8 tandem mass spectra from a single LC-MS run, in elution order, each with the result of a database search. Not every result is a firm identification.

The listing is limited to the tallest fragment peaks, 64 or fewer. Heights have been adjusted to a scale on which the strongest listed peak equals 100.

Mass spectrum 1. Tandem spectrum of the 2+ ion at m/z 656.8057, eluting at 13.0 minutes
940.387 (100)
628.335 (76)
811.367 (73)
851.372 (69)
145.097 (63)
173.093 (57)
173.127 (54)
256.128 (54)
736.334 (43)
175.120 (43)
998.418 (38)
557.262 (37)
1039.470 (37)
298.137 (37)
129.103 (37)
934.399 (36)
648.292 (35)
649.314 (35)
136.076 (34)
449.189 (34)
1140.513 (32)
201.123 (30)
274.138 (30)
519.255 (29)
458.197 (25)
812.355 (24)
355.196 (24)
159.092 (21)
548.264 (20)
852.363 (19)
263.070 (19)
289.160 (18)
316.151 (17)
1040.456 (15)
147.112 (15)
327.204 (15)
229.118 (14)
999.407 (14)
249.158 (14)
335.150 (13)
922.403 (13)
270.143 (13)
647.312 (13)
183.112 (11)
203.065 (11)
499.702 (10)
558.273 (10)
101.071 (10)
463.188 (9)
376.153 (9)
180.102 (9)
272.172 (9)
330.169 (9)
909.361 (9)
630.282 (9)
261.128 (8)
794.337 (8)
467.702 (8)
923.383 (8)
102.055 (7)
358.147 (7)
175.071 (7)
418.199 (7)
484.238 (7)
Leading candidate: TATDISSWEFR (prob. 0.30)
Observed mass: 1311.597 Da
Interpreted peaks:
102.06 Imm-E
145.10 a2+
159.09 Imm-W
173.09 b2+
175.12 y1+
256.13 b3-H2O+
274.14 b3+
484.24 b5-H2O+
648.29 precursor-NH3++
794.34 y6-NH3+
811.37 y6+
1039.47 y8+
1140.51 y9+

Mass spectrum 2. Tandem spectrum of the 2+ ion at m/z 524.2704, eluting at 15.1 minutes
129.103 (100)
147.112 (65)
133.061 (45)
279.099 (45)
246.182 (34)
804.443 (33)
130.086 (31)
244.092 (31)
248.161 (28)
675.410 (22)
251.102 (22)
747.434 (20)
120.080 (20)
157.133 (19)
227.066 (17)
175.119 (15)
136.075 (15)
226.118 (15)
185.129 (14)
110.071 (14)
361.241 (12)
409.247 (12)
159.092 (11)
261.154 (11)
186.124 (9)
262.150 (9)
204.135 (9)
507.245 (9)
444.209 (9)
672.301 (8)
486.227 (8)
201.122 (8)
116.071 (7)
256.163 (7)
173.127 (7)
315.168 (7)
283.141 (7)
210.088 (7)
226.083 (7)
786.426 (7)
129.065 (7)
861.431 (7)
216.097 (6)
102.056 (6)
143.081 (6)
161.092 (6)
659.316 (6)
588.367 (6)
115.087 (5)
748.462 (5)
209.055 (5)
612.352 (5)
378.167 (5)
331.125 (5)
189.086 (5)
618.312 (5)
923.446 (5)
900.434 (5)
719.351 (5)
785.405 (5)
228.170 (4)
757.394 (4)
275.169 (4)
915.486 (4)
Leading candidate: DQESNLITK (prob. 0.95)
PTMs: none
Precursor error: +1.8 ppm
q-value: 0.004
Observed mass: 1046.526 Da
Interpreted peaks:
102.06 Imm-E
129.10 y1-H2O+
130.09 y1-NH3+
147.11 y1+
216.10 a2+
226.08 b2-H2O+
227.07 b2-NH3+
244.09 b2+
248.16 y2+
331.13 internal-ESN
361.24 y3+
444.21 internal-ESNL
588.37 y5+
675.41 y6+
786.43 y7-H2O+
804.44 y7+
915.49 y8-NH3+

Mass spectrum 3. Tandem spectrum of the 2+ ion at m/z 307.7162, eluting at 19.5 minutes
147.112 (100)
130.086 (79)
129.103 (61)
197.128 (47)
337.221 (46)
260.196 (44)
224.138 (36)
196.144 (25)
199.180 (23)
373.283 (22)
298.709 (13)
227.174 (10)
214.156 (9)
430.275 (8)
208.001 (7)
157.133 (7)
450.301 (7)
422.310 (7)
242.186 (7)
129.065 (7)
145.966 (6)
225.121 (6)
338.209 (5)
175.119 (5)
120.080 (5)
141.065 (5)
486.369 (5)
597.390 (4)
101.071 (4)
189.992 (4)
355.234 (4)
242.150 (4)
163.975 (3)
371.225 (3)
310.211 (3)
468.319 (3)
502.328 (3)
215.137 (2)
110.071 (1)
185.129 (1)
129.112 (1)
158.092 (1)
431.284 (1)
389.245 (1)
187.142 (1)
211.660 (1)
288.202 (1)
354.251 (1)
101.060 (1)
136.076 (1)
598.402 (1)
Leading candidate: no confident match
Observed mass: 613.418 Da

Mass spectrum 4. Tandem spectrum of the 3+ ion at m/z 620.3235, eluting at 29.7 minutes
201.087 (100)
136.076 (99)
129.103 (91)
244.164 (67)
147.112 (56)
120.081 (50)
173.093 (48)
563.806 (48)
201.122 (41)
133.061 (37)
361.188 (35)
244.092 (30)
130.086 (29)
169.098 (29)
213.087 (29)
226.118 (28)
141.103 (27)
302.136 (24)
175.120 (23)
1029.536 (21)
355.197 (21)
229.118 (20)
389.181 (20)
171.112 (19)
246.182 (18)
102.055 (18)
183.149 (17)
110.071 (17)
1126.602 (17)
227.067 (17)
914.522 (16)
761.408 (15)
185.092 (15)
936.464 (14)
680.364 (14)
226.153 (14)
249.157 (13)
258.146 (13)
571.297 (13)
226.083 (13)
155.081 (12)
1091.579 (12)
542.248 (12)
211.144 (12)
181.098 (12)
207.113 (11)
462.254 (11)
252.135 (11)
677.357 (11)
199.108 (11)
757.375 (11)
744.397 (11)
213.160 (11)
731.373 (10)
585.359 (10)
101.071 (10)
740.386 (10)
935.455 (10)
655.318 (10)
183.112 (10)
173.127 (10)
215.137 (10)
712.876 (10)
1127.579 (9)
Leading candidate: no peptide assigned
Observed mass: 1857.949 Da

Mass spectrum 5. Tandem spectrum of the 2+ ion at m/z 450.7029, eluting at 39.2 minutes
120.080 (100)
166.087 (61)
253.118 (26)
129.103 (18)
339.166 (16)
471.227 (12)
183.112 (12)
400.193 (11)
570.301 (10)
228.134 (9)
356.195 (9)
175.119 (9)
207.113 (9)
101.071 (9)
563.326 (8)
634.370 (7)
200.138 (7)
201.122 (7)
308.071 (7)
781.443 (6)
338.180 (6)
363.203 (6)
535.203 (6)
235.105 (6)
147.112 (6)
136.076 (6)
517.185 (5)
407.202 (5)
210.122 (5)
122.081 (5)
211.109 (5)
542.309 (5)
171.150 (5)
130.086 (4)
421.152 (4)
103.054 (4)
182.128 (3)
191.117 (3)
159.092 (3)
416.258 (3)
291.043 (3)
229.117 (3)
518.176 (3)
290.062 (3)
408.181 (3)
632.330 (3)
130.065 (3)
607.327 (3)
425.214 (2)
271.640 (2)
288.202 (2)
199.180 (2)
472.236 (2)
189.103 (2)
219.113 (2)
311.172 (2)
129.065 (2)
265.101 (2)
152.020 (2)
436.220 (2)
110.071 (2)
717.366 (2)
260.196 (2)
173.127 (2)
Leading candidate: no reliable match
Observed mass: 899.391 Da
Part of the spectrum fits: RGADAVFAFQLR [z=3] - y1+ 175.12, y2+ 288.20, b4+ 400.19, y3+ 416.26, y4+ 563.33, b6+ 570.30, y5+ 634.37, b7+ 717.37

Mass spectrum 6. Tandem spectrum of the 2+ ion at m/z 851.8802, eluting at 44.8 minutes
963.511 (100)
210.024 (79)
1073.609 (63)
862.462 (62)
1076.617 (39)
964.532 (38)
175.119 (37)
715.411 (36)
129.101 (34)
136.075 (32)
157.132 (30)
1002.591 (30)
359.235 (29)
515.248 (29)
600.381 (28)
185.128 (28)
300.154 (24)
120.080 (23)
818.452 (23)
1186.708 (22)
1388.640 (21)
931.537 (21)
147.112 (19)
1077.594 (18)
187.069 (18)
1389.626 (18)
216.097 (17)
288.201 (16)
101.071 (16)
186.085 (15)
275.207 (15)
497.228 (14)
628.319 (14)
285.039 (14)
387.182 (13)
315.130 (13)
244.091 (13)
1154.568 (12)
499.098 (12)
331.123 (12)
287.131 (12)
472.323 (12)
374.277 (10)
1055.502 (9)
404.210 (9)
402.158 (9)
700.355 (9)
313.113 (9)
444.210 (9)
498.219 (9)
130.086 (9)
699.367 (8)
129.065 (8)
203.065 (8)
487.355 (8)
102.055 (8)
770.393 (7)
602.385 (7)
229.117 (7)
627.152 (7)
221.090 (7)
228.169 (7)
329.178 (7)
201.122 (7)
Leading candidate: no reliable match
Observed mass: 1701.746 Da

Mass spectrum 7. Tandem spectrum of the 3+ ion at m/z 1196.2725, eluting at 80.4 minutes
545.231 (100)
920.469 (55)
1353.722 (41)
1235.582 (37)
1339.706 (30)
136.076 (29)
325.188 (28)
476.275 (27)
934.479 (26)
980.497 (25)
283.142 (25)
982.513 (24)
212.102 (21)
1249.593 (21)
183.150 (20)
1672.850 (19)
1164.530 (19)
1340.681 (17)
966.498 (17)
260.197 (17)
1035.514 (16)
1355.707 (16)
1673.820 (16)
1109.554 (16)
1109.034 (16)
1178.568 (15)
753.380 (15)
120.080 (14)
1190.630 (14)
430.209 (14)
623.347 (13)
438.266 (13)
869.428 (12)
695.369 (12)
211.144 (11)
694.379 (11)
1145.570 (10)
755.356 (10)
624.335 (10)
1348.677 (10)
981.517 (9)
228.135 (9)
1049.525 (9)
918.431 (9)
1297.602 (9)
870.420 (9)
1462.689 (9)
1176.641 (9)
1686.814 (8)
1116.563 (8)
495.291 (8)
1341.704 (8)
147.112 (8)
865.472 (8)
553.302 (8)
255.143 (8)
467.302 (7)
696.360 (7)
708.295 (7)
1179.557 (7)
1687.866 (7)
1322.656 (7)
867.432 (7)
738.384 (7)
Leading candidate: unknown
Observed mass: 3585.796 Da

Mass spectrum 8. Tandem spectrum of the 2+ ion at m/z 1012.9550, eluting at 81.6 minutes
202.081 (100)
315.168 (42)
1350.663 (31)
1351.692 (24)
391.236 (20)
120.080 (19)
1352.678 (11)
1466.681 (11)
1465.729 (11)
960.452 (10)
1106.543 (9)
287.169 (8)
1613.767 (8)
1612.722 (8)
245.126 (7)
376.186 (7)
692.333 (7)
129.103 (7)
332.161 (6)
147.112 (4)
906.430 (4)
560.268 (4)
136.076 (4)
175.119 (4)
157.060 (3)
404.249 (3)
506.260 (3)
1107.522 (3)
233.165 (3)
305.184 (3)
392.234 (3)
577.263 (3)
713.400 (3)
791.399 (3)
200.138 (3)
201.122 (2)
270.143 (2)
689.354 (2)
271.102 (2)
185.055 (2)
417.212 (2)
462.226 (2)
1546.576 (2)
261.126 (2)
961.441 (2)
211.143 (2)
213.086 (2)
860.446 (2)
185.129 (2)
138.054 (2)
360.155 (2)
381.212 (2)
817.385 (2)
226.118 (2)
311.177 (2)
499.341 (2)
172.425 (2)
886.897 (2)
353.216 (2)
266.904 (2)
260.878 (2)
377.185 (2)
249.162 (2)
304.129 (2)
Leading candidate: no peptide assigned
Observed mass: 2023.895 Da

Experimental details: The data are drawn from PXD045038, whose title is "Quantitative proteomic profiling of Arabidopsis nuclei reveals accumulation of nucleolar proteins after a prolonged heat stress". Sample source (organism): Arabidopsis thaliana. The enzyme used for digestion was trypsin. Analysis was carried out on Q Exactive Plus.